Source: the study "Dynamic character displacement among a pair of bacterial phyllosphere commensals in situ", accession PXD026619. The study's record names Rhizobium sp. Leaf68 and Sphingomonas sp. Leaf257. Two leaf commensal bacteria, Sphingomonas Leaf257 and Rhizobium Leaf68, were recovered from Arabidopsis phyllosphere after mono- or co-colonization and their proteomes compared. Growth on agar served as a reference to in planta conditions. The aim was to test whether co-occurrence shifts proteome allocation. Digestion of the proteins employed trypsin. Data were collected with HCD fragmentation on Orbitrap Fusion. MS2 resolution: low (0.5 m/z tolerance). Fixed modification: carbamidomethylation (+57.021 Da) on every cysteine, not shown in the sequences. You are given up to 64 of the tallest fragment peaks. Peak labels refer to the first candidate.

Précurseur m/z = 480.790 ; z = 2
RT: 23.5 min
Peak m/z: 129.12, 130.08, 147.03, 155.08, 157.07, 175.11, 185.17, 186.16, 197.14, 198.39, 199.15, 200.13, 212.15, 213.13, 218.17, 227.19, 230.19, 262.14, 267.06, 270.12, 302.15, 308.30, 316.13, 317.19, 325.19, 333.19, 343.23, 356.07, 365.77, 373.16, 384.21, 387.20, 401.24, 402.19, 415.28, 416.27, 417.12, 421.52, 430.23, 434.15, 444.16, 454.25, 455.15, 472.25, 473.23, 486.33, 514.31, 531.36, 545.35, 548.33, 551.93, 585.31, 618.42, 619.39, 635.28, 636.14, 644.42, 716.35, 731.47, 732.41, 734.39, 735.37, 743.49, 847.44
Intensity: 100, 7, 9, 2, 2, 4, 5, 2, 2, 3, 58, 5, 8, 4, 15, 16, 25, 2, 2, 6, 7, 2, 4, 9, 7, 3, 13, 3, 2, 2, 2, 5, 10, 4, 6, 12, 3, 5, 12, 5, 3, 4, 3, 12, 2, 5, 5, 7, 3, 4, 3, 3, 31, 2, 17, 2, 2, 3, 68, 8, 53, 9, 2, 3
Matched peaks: y(1) +K at 147.03 | y(2) +A at 218.17 | y(3) +V at 317.19 | y(4) +V at 416.27 | y(5) +D at 531.36 | y(6) +S at 618.42 | y(7) +I at 731.47 | b(2) +TK at 230.19 | b(3) +I at 343.23 | b(4) +S at 430.23 | b(5) +D at 545.35 | b(6) +V at 644.42 | b(7) +V at 743.49 | y(1)-H2O at 129.12 | y(5)-NH3 at 514.31 | b(2)-H2O at 212.15 | b(3)-H2O at 325.19 | y(4) M+1 at 417.12 | y(6) M+1 at 619.39 | y(7) M+1 at 732.41
Possible peptides: {"TKISDVVAK": 0.99}
PTMs: none
Molecular formula: C42H77N11O14
Calculated mass: 959.5651 Da
Backbone bonds with an ion: 7 of 8
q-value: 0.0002
Protein: Elongation factor Ts (tsf, A0A7Y7QWZ3)
Neutral mass: 959.565 Da
Order not shown by the fragments: T1-K2